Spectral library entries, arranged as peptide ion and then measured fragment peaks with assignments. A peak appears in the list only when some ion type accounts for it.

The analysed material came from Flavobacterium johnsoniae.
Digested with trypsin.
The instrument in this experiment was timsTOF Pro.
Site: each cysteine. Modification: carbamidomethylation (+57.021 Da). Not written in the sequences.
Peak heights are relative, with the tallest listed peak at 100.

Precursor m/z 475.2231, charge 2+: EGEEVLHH
mass=223.1530 intensity=6 assignment=internal-LH-CO
mass=251.1490 intensity=15 assignment=internal-LH
mass=275.1240 intensity=48 assignment=y2-H2O
mass=293.1350 intensity=37 assignment=y2
mass=298.1030 intensity=44 assignment=b3-H2O
mass=316.1110 intensity=7 assignment=b3
mass=350.2180 intensity=31 assignment=internal-VLH
mass=388.2080 intensity=19 assignment=y3-H2O
mass=406.2200 intensity=99 assignment=y3
mass=427.1470 intensity=61 assignment=b4-H2O
mass=466.7160 intensity=11 assignment=parent-NH3^2
mass=479.2640 intensity=9 assignment=internal-EVLH
mass=487.2790 intensity=5 assignment=y4-H2O
mass=505.2880 intensity=100 assignment=y4
mass=526.2170 intensity=12 assignment=b5-H2O
mass=616.3220 intensity=84 assignment=y5-H2O
mass=634.3300 intensity=86 assignment=y5
mass=745.3610 intensity=45 assignment=y6-H2O
mass=763.3760 intensity=41 assignment=y6
mass=794.3610 intensity=10 assignment=b7
mass=820.3880 intensity=42 assignment=y7
Reliability: secure